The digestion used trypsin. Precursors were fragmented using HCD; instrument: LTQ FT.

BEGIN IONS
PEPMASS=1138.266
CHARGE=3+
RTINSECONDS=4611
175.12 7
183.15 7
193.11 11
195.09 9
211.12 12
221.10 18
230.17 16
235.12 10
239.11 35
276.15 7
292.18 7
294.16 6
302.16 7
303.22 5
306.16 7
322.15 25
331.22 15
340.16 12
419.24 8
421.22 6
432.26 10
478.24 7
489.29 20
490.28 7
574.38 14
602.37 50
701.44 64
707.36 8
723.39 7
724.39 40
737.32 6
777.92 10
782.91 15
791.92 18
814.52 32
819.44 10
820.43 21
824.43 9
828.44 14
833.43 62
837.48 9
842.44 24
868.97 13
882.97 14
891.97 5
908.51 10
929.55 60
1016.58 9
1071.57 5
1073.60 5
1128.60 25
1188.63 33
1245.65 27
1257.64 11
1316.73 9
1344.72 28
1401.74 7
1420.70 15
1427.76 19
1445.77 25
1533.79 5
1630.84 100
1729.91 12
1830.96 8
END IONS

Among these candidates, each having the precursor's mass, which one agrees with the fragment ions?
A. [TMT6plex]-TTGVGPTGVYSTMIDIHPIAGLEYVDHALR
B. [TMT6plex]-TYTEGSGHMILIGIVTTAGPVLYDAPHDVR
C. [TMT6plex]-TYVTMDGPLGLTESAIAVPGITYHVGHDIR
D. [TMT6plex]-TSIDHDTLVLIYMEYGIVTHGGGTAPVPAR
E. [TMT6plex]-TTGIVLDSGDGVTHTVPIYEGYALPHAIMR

Candidate E. Matched b and y ions per candidate: 5 for A, 3 for B, 3 for C, 2 for D and 31 for E.

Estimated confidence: 99%
Ion assignments:
y1 175.12
int. TH-CO 211.12
int. TH-H2O 221.10
tag ion 230.17
int. PH 235.12
int. TH 239.11
a1 303.22
y2 306.16
int. THT-H2O 322.15
b1 331.22
int. THT 340.16
y3 419.24
b2 432.26
b3 489.29
y4 490.28
a4 574.38
b4 602.37
b5 701.44
y6-NH3 707.36
y6 724.39
b14-H2O++ 782.91
b14++ 791.92
b6 814.52
b15-H2O++ 833.43
y7 837.48
b15++ 842.44
b16-H2O++ 882.97
b16++ 891.97
y8 908.51
b7 929.55
b8 1016.58
y9 1071.57
b9 1073.60
y10 1128.60
b10 1188.63
b11 1245.65
y11 1257.64
a12 1316.73
b12 1344.72
y12 1420.70
b13-H2O 1427.76
b13 1445.77
y13 1533.79
y14 1630.84
y15 1729.91
y16 1830.96